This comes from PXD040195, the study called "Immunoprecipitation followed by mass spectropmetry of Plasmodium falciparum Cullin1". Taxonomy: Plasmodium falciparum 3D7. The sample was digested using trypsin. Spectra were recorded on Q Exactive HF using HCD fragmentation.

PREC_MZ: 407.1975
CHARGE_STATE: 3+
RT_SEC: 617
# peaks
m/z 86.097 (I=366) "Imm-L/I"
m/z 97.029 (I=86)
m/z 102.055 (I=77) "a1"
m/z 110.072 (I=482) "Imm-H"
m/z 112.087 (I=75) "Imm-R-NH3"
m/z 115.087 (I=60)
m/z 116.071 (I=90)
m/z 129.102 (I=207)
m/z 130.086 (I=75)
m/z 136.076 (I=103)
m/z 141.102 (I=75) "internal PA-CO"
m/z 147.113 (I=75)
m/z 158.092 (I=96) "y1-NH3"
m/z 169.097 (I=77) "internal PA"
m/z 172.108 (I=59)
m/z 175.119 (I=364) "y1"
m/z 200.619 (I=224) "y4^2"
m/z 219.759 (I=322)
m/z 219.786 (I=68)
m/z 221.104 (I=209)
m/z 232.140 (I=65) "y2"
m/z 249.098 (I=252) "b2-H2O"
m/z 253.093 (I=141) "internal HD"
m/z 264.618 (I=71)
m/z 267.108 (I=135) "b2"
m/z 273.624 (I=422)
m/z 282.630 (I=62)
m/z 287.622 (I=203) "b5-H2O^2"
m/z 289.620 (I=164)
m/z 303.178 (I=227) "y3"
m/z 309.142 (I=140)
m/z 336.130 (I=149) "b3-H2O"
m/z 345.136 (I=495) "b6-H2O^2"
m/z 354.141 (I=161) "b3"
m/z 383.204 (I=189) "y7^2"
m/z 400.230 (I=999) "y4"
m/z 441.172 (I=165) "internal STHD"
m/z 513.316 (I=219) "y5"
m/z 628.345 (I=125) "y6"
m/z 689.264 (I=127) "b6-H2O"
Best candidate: EHSTHDLPAGR, 0.99
Formula: C50H78N18O18
Share of listed intensity explained: 71%
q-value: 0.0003